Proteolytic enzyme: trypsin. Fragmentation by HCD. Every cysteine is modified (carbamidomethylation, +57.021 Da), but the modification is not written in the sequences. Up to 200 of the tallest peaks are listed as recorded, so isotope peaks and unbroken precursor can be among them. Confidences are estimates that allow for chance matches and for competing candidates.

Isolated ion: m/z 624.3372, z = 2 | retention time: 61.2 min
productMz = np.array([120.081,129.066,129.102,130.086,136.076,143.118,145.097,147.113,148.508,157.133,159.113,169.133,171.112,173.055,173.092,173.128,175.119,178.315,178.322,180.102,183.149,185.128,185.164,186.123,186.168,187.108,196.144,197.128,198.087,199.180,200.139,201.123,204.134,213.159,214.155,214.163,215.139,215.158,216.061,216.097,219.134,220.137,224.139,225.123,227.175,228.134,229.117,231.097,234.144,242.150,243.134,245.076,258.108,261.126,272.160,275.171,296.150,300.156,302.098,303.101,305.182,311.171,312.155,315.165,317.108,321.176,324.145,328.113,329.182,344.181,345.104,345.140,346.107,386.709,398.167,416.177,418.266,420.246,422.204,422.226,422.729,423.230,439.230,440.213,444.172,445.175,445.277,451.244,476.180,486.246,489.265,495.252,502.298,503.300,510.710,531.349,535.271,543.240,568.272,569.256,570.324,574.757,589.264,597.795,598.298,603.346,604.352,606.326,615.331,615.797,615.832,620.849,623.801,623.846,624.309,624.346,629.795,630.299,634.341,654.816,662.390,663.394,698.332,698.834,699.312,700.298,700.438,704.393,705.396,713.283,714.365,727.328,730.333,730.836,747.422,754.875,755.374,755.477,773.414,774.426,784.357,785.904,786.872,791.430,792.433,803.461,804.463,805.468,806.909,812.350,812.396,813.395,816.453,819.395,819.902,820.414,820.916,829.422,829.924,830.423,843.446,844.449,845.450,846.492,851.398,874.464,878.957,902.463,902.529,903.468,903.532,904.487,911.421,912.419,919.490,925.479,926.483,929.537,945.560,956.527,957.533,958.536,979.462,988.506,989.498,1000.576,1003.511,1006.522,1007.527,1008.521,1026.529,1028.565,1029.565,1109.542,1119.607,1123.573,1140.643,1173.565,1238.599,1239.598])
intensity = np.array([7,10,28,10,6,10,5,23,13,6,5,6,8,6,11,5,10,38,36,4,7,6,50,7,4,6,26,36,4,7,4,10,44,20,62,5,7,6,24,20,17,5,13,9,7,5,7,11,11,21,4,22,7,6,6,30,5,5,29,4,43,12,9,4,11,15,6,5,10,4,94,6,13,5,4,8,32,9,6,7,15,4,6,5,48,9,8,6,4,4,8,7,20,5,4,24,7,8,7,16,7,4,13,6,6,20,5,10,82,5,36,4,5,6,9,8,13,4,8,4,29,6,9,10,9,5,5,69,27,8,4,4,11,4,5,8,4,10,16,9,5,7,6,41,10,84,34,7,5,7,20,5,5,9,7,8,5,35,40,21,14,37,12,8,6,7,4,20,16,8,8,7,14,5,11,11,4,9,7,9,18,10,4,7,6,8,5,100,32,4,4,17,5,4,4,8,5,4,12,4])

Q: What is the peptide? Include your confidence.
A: QISQEMLLTGK (99%)

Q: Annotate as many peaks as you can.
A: 1006.52 is y9, 615.33 is precursor-18(2+), 214.16 is a2, 204.13 is y2, 305.18 is y3, 791.43 is y7, 615.83 is precursor-18(2+) isotope, 418.27 is y4, 1007.53 is y9 isotope, 662.39 is y6, 129.10 is y1-18, 531.35 is y5, 147.11 is y1, 242.15 is b2, 812.40 is b7-18, 902.46 is y8-17, 569.26 is b5-17, 773.41 is y7-18, 224.14 is b2-18, 311.17 is b3-18, 919.49 is y8, 925.48 is b8-18, 329.18 is b3, 792.43 is y7 isotope, 130.09 is y1-17, 312.16 is b3-17, 225.12 is b2-17, 699.31 is b6-18, 903.47 is y8-17 isotope, 186.12 is y2-18, 988.51 is y9-18, 568.27 is b5-18, 495.25 is y9-17(2+), 663.39 is y6 isotope, 451.24 is y8-18(2+), 439.23 is b4-18, 345.14 is int. SQE, 272.16 is int. LTG, 215.16 is a2 isotope, 187.11 is y2-17, 440.21 is b4-17, 700.30 is b6-17, 813.40 is b7-18 isotope, 1119.61 is y10, 926.48 is b8-18 isotope, 1026.53 is b9-18, 476.18 is int. SQEM

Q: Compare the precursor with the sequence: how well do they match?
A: The expected m/z is 624.3368, making the error +0.6 ppm.

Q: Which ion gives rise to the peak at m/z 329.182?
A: The ion b3 gives the peak at m/z 329.182; it corresponds to the first 3 residues (QIS), charge 1+.

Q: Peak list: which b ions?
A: b2 and b3.